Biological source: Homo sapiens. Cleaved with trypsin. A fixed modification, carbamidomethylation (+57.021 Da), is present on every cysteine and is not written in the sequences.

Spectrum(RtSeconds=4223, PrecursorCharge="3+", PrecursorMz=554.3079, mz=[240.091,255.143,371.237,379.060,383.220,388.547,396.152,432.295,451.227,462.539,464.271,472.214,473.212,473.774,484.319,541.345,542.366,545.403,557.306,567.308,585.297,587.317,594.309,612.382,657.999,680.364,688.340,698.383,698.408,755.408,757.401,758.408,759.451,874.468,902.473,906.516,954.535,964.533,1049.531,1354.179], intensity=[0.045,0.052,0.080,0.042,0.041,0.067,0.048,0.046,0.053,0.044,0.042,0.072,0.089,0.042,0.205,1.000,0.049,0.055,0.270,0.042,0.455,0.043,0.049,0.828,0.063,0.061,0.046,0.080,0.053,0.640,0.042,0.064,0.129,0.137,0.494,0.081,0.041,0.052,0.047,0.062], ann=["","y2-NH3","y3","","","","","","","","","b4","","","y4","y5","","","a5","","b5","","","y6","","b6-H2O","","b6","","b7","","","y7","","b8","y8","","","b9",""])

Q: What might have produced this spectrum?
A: REEGILGFFAGLVPR (high)

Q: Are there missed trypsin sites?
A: Missed cleavage count: 1; located after R1.

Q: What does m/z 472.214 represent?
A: At m/z 472.214 the ion is b4, which denotes the first 4 residues (REEG), charge 1+.

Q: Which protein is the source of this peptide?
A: Mitochondrial carrier homolog 2 (MTCH2, Q9Y6C9), residues 171 to 185.